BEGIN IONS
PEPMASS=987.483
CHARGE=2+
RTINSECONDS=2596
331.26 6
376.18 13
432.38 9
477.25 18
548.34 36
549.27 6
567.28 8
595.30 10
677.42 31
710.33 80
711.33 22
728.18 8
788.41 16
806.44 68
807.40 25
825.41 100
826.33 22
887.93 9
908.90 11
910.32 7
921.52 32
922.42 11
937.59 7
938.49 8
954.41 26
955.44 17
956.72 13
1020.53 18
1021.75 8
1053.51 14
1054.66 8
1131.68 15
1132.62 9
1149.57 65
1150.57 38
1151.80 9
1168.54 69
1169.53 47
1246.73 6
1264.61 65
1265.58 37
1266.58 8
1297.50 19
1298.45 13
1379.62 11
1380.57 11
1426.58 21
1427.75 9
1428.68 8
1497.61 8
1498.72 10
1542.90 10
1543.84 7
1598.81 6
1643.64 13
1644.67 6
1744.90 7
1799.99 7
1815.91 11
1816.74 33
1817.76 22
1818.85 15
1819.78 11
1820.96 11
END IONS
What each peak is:
mz,ion
376.18,y1
477.25,y2
548.34,y3
677.42,y4
806.44,y5
921.52,y6
1020.53,y7
1149.57,y8
1264.61,y9
1379.62,y10
1643.64,y12
331.26,b1
432.38,b2
595.30,b3
710.33,b4
825.41,b5
954.41,b6
1053.51,b7
1168.54,b8
1297.50,b9
1426.58,b10
1497.61,b11
1598.81,b12
788.41,y5-H2O
1246.73,y9-H2O
567.28,a3
549.27,y3 M+1
711.33,b4 M+1
826.33,b5 M+1
922.42,y6 M+1
955.44,b6 M+1
1054.66,b7 M+1
1150.57,y8 M+1
1169.53,b8 M+1
1265.58,y9 M+1
1298.45,b9 M+1
1380.57,y10 M+1
1427.75,b10 M+1
1644.67,y12 M+1
Peptide call: (+229.16)-TTYDDEVDEEATK(+229.16)
Posterior probability: 99%
Molecular formula: C78[13C]8H134N16[15N]2O34
Calculated mass: 1972.9519 Da
Backbone bonds with an ion: 12 of 12
Source protein: Histidine kinase/HSP90-like ATPase domain-containing protein (PECAL_2P31250, A0A8J2SGX1)
Residues: 255-267
Taxon: Pelagomonas calceolata
Neutral mass: 1972.951 Da
Order not fixed by the main ion series: none

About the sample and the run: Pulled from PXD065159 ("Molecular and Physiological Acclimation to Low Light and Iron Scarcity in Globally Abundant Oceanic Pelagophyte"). The sample derives from Pelagomonas calceolata. The study examines how the marine pelagophyte Pelagomonas calceolata acclimates to combined iron and light limitation. Cultures grown at high or low light and iron replete, deplete, or iron-resupplied were sampled at day and night for TMT-labelled proteomics, pooled into five TMT 10-plex sets with internal reference channels and fractionated by high-pH chromatography. Recorded for this sample: strain: CCMP1756; material: cells; medium: Aquil synthetic seawater; mixed conditions: iron replete, deplete and resupply at high and low light, day and night, plus pooled reference; fraction: 3. Proteins were subjected to digestion with trypsin. The spectra come from LTQ Orbitrap Velos, and fragmentation was by CID. Low-resolution MS/MS; allow 0.5 m/z on fragment masses.